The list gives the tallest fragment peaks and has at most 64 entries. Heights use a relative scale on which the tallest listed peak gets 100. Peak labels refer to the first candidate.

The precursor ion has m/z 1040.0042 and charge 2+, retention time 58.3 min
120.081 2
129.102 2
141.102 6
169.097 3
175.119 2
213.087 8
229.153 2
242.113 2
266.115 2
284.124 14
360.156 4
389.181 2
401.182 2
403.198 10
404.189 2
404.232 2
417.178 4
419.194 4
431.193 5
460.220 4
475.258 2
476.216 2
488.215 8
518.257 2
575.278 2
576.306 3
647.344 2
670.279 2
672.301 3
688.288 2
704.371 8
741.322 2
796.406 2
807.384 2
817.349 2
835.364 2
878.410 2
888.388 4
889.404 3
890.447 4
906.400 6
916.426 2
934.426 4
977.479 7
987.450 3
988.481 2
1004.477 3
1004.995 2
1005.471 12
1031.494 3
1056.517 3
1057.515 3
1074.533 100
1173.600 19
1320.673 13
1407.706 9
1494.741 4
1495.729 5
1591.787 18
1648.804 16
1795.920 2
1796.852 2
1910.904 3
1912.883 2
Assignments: 175.12 (y1); 404.23 (y4); 475.26 (y5); 576.31 (y6); 647.34 (y7); 704.37 (y8); 890.45 (y9); 977.48 (y10); 1074.53 (y11); 1173.60 (y12); 1320.67 (y13); 1407.71 (y14); 1494.74 (y15); 1591.79 (y16); 796.41 (y16++); 1648.80 (y17); 1910.90 (y19); 1004.48 (y20++); 169.10 (b2); 284.12 (b3); 431.19 (b4); 488.22 (b5); 672.30 (b7); 906.40 (b9); 1005.47 (b10); 1056.52 (y11-H2O); 1057.52 (y11-NH3); 266.12 (b3-H2O); 741.32 (b8-H2O); 888.39 (b9-H2O); 987.45 (b10-H2O); 141.10 (a2); 403.20 (a4); 460.22 (a5); 878.41 (a9); 1031.49 (parent-NH3++); 213.09 (internal PD); 242.11 (internal GPS); 360.16 (internal PDF); 389.18 (internal FGPS); 417.18 (internal PDFG); 419.19 (internal PSSF); 120.08 (immonium F)
Candidate peptides: {"APDFGPSSFVPSWGATATGAR": "firm"}
PTMs: none
Elemental formula: C94H135N25O29
Precursor error: +3.9 ppm
Intensity explained: 88%
Backbone bonds with an ion: 18 of 20
Species: Homo sapiens
Measured neutral mass: 2077.994 Da
Residues whose order the peaks leave open: T18-A20

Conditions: Sampled organism(s): Homo sapiens. Ions fragmented via HCD.